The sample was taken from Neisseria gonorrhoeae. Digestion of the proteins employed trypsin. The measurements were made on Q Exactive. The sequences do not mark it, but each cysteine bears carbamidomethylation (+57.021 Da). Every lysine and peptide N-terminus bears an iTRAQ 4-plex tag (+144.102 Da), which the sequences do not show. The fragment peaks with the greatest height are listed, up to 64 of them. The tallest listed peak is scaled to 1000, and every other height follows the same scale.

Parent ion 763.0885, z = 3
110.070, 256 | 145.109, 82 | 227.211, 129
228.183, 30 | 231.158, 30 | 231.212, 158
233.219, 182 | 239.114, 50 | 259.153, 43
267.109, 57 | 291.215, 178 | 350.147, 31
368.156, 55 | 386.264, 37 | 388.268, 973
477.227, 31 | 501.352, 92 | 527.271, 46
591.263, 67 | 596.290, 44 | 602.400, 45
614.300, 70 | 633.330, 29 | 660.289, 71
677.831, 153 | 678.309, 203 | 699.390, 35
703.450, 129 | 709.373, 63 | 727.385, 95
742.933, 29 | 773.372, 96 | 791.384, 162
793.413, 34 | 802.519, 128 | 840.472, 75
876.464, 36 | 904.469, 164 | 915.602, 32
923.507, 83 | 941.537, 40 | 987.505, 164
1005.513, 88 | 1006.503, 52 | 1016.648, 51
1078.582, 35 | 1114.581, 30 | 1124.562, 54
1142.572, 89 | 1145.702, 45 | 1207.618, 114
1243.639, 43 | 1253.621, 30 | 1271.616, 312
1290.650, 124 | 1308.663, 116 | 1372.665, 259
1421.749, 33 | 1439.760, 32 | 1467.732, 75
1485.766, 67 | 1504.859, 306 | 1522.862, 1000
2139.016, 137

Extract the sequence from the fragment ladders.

The 3+ precursor at m/z 763.0885 corresponds to a neutral mass of 2286.244 Da.

y series from the C-terminal end, starting value H2O + H+ (19.018):
y1 291.215: +272.197 = K(+144.10)
y2 388.268: +97.053 = P
y3 501.352: +113.084 = L/I
y4 602.400: +101.048 = T
y5 703.450: +101.050 = T
y6 802.519: +99.069 = V
y7 915.602: +113.083 = L/I
y8 1016.648: +101.046 = T
y9 1145.702: +129.054 = E
Interval from the last y ion to the full peptide (MH+): 1141.55 = a gap, not read here

b ions: N-terminus first, starting mass one proton (1.007):
b1 259.153: +258.146 = N with the terminal +144.10
b3 477.227: +218.074 = perhaps A + M(+15.99), or M + S (order unknown)
b4 591.263: +114.036 = N
b6 791.384: +200.121 = perhaps L/I + S, or T + V (order unknown)
b7 904.469: +113.085 = L/I
b8 1005.513: +101.044 = T
b9 1142.572: +137.059 = H
b10 1271.616: +129.044 = E
b11 1372.665: +101.049 = T

So far the sequence reads N[218.074]N[200.121]LTHETLVTTLPK, with masses in place of the unread parts. L = Leu or Ile.

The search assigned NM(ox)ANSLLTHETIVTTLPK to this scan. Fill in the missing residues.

M(ox)A accounts for the 218.074 gap (calc. 218.073).
SL accounts for the 200.121 gap (calc. 200.116).
Total: 2286.250 Da calculated, 2286.244 Da from the precursor.

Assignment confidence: 99%
What each peak is:
291.215: y1
388.268: y2
501.352: y3
602.400: y4
703.450: y5
802.519: y6
915.602: y7
1016.648: y8
1145.702: y9
941.537: y16++
259.153: b1
477.227: b3
591.263: b4
791.384: b6
904.469: b7
1005.513: b8
1142.572: b9
1271.616: b10
1372.665: b11
527.271: b4-CH4SO
614.300: b5-CH4SO
660.289: b5-H2O
727.385: b6-CH4SO
773.372: b6-H2O
840.472: b7-CH4SO
987.505: b8-H2O
1078.582: b9-CH4SO
1124.562: b9-H2O
1207.618: b10-CH4SO
1253.621: b10-H2O
1308.663: b11-CH4SO
677.831: b11-H2O++
1421.749: b12-CH4SO
1467.732: b12-H2O
231.158: a1
1114.581: a9
239.114: int(TH)
267.109: int(HE)
350.147: int(THE-H2O)
368.156: int(THE)
110.070: immonium H
145.109: whole tag